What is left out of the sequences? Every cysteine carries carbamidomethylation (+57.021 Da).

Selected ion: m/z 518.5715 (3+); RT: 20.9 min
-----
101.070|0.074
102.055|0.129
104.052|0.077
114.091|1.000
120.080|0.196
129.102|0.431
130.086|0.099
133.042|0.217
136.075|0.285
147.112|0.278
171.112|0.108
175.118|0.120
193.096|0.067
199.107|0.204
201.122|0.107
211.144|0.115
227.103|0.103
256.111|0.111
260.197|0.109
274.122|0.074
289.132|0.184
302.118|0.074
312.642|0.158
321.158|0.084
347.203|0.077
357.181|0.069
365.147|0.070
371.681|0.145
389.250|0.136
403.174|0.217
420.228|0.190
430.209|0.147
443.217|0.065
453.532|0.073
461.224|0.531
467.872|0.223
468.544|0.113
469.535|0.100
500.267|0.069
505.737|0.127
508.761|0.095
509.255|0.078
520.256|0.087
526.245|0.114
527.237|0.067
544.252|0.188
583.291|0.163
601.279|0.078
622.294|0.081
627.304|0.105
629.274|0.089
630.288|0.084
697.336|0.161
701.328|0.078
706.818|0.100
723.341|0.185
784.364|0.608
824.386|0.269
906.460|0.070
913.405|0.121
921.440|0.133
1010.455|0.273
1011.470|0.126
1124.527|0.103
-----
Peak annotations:
- 147.112: y1
- 260.197: y2
- 420.228: y3
- 583.291: y4
- 697.336: y5
- 784.364: y6
- 913.405: y7
- 1010.455: y8
- 505.737: y8^2+
- 706.818: y11^2+
- 302.118: b2
- 430.209: b3
- 544.252: b4
- 321.158: b5^2+
- 129.102: y1-H2O
- 130.086: y1-NH3
- 526.245: b4-H2O
- 527.237: b4-NH3
- 312.642: b5-NH3^2+
- 114.091: a1
- 274.122: a2
- 199.107: int. PE-CO
- 227.103: int. PE
- 289.132: int. CK
- 365.147: int. SNY
- 403.174: int. CKN
- 102.055: imm. E
- 133.042: imm. C(cam)
- 136.075: imm. Y
Possible peptides:
1) [Acetyl]-VCKNPESNYCLK [firm, 99%]
Elemental formula: C65H104N18O22S2; Calculated mass: 1552.7014 Da; Explained intensity: 59%; Bond coverage: 11 of 11; Neutral mass: 1552.693 Da; Order taken from the database: none

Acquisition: Taxonomy: Homo sapiens. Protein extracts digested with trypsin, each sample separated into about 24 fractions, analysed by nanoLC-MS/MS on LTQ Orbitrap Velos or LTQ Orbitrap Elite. Protease for the digest: trypsin. Fragmentation mode: HCD.